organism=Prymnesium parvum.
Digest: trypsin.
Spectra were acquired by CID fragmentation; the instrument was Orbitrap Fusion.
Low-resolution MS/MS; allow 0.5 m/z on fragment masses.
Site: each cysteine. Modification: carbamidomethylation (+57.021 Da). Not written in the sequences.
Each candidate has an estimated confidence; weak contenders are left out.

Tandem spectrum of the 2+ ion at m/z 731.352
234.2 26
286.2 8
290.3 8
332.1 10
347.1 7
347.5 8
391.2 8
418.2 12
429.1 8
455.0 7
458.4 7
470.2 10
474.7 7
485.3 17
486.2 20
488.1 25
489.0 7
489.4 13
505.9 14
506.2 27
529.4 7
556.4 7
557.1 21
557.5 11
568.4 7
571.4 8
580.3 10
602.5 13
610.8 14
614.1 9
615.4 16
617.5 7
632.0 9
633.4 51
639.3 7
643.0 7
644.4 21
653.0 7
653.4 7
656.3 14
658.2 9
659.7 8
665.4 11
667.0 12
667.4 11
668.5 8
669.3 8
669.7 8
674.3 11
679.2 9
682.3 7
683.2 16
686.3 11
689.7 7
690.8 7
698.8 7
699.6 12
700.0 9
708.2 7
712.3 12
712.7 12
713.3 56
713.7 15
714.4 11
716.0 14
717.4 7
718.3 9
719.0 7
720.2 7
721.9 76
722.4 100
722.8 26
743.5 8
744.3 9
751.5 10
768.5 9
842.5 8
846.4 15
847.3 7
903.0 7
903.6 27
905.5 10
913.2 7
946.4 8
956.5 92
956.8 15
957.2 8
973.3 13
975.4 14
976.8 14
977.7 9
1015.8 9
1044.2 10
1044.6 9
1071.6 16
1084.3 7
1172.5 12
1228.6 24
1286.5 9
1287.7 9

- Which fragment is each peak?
  y_2 (234.2); y_3 (347.1); b_4 (391.2); y_4 (418.2); b_5-H2O (488.1); b_5-H2O 13C (489.0); y_5 (489.4); b_5 (506.2); y_6 (602.5); y_12^2+ (644.4); precursor-H2O^2+ (722.4); y_8-NH3 or b_8-H2O (842.5); y_9 (956.5); b_10 (1044.6); y_10 (1071.6); b_12 (1228.6); y_12 (1287.7)

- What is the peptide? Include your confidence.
  SSDTDPEQLAAISK
Reliability: 99%

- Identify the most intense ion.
  Assignment for m/z 722.4: precursor-H2O^2+, i.e. the whole peptide after loss of water.

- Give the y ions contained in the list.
  y2, y3, y4, y5, y6, y9, y10 and y12.